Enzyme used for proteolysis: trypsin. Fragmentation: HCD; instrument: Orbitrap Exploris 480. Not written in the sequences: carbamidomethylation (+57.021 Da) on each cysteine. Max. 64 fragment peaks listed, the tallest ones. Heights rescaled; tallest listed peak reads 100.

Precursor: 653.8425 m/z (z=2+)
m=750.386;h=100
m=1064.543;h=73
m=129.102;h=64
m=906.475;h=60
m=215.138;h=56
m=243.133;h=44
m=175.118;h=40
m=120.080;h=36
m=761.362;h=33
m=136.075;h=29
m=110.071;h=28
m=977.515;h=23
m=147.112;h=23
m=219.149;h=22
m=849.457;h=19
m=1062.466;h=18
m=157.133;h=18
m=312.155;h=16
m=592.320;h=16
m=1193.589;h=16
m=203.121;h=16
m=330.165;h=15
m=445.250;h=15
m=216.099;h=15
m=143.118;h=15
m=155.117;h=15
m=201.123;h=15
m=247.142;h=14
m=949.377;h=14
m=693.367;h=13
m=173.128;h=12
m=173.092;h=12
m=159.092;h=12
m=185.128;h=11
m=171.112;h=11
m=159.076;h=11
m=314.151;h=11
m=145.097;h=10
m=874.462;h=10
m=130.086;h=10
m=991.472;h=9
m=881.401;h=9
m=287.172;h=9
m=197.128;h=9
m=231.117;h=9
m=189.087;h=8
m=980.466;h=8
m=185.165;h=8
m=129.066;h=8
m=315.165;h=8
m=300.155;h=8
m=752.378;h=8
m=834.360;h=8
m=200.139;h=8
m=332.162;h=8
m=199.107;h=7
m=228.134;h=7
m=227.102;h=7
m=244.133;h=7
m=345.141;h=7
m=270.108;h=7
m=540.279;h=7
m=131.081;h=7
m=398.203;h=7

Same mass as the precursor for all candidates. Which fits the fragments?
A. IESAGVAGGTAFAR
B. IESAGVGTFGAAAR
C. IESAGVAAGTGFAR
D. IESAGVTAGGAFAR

Result: B, IESAGVGTFGAAAR. b and y ion matches: 9 for A, 12 for B, 9 for C and 9 for D.

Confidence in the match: high
Ion assignments:
175.12 → y1
445.25 → y5
592.32 → y6
693.37 → y7
750.39 → y8
849.46 → y9
906.48 → y10
977.52 → y11
1064.54 → y12
1193.59 → y13
243.13 → b2
330.17 → b3
312.16 → b3-H2O
215.14 → a2
129.07 → internal-AG
131.08 → internal-SA-CO
159.08 → internal-SA
216.10 → internal-SAG
228.13 → internal-AGV
315.17 → internal-SAGV
345.14 → internal-ESAG
120.08 → imm(F)